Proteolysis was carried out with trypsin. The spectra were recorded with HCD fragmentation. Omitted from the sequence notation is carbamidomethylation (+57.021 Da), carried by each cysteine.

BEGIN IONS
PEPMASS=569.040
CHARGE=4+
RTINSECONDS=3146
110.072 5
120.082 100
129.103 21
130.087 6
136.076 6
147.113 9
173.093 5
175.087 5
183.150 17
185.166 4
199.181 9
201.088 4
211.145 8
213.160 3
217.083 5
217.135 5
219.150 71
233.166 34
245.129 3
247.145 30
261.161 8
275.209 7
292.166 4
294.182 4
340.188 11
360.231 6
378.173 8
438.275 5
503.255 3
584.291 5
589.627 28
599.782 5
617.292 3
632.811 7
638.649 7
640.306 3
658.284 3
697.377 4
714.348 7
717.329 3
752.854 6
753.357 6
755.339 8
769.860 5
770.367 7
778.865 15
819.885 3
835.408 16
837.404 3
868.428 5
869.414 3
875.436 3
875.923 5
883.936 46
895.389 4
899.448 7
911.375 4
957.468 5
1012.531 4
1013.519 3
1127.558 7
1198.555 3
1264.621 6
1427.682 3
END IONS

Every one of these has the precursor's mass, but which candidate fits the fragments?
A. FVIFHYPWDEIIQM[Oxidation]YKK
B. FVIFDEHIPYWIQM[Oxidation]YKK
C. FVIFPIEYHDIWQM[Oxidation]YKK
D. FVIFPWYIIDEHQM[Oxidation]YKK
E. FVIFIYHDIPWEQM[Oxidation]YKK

C, i.e. FVIFPIEYHDIWQM[Oxidation]YKK. b and y ions matched to peaks: 9 for A, 10 for B, 18 for C, 10 for D and 9 for E.

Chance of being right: 0.90
Fragment assignments: y1 147.113; y2 275.209; y3 438.275; y6 899.448; y7 1012.531; y8 1127.558; y9 1264.621; y9++ 632.811; y10 1427.682; y10++ 714.348; y11++ 778.865; y12++ 835.408; y13++ 883.936; y13+++ 589.627; y14++ 957.468; y14+++ 638.649; b2 247.145; b3 360.231; y1-H2O 129.103; y1-NH3 130.087; y11-H2O++ 769.860; a2 219.150; int. PI-CO 183.150; int. VI-CO 185.166; int. PI 211.145; int. VI 213.160; int. FP-CO 217.135; int. IF-CO 233.166; int. FP 245.129; int. IF 261.161; int. YK 292.166; int. PIE 340.188; int. PIEY 503.255; int. PIEYHD 755.339; H immonium 110.072; F immonium 120.082; Y immonium 136.076; y11-H2O++ isotope 770.367